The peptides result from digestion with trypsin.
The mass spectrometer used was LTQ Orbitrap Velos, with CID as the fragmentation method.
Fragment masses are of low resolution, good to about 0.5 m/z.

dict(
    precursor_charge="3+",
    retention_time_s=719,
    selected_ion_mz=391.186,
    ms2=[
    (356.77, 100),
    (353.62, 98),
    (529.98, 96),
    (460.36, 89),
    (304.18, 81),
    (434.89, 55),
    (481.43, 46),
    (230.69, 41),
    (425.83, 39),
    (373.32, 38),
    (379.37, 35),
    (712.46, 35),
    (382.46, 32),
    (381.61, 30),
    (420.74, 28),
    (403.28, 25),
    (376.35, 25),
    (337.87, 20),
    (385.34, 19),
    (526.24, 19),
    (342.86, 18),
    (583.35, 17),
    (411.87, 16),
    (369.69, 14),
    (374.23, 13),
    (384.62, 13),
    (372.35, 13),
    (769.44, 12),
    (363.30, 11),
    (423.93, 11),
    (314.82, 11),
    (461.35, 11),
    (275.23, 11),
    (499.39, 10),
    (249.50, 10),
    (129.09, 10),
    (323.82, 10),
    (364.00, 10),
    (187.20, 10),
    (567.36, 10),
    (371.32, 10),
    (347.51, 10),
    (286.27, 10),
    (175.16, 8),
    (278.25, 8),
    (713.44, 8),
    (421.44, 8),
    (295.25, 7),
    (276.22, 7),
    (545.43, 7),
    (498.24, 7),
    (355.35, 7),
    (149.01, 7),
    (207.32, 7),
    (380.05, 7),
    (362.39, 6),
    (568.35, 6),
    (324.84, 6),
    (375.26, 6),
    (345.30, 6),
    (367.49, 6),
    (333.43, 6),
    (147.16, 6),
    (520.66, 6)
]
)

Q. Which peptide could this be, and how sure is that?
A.
1. KM[+15.9949]SYGEGVER (prob. 99%)

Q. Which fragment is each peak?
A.
* 175.16 = y1
* 230.69 = y4++
* 276.22 = b2
* 286.27 = y2-H2O or y5-H2O++
* 295.25 = y5++
* 304.18 = y2
* 314.82 = y6-H2O++
* 323.82 = y6++
* 345.30 = b3-H2O
* 356.77 = b6++
* 363.30 = b3
* 376.35 = b7-H2O++
* 403.28 = y3
* 425.83 = b8-H2O++
* 434.89 = b8++
* 460.36 = y4
* 461.35 = y4 isotope
* 499.39 = b9++
* 526.24 = b4
* 583.35 = b5
* 712.46 = b6
* 713.44 = b6 isotope
* 769.44 = b7

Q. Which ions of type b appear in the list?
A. b2, b3, b4, b5, b6, b7, b8 and b9.

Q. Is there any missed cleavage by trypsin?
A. After K1; 1 in total.